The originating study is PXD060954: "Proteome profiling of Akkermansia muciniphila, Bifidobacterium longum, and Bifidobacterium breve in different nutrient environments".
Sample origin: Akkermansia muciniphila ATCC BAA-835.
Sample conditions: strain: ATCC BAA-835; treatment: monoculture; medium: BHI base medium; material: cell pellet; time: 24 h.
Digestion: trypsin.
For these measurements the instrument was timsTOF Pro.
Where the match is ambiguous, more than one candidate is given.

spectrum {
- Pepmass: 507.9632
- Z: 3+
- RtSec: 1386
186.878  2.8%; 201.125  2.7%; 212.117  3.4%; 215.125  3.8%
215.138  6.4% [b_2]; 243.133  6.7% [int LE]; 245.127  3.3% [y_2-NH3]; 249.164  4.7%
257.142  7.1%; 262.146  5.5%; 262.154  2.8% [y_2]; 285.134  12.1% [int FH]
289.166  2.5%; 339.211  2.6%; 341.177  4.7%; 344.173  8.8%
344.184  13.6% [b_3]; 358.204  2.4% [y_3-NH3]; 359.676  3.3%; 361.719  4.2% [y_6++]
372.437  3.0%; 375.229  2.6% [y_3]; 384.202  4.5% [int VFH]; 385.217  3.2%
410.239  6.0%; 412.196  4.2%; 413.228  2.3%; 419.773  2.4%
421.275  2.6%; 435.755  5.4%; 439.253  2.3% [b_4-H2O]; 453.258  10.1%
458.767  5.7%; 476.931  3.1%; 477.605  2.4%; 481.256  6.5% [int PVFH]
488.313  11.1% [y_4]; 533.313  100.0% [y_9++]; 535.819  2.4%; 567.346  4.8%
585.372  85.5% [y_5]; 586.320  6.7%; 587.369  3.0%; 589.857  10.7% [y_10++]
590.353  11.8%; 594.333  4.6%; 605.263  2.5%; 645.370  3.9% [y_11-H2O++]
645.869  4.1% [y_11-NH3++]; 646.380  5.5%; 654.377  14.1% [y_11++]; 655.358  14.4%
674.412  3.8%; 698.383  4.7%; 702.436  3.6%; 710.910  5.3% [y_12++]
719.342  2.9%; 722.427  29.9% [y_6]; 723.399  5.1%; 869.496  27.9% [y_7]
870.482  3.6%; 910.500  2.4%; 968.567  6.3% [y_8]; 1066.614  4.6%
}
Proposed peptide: TLELPVFHPLLSR - firm
Modifications: none
Precursor mass error: -2.4 ppm
Intensity explained: 66%
Bonds covered: 11 of 12
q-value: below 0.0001
Species: Akkermansia muciniphila
Neutral mass: 1520.868 Da